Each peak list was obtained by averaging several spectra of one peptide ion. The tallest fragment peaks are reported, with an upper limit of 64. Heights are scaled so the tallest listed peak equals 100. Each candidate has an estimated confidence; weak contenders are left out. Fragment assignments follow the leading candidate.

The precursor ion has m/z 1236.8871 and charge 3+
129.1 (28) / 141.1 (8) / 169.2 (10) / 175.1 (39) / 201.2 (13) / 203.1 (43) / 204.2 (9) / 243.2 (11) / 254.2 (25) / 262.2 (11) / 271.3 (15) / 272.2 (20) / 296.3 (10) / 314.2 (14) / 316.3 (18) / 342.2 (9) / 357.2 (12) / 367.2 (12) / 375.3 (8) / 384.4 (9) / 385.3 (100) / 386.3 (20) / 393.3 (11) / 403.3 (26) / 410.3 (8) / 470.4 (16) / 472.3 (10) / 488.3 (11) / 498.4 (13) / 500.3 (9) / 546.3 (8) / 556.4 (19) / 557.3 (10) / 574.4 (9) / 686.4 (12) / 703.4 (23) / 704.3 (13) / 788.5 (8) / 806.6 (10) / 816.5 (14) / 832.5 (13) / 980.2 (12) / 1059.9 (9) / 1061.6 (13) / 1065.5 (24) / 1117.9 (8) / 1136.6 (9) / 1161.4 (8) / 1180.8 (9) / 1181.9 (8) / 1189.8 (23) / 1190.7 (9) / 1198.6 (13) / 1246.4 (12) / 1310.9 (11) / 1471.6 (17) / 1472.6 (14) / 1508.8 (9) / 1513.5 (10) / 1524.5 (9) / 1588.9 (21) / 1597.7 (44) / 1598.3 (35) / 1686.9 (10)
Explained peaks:
262.2,y2 +DK
393.3,y3 +M
556.4,y4 +Y
703.4,y5 +F
832.5,y6 +E
1198.6,y9 +HND
1471.6,y12 +GSE
980.2,y17++
1117.9,y20++ +GFA
1161.4,y21++ +S
1189.8,y22++ +G
1246.4,y23++ +I
1310.9,y24++ +E
1513.5,y28++
1597.7,y30++ +PA
1065.5,y30+++
203.1,b2 +AM
316.3,b3 +L
403.3,b4 +S
129.1,y1-H2O
686.4,y5-NH3
385.3,b4-H2O
498.4,b5-H2O
175.1,a2
488.3,a5
375.3,y3-H2O or a4
1061.6,y8 or a11
386.3,b4-H2O iso1
704.3,y5 iso1
1472.6,y12 iso1
Top hit: AMLSIPASNGFEIGSGFAGTDLTGSEHNDEFYMDK
Confidence: 99%
Modified residues: none; Chemical formula: C161H238N40O57S2; Theoretical neutral mass: 3707.6396 Da; Intensity explained: 60%

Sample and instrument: The sample was obtained from Zea mays. The method of fragmentation was HCD. Expect fragment mass errors of up to 0.5 m/z.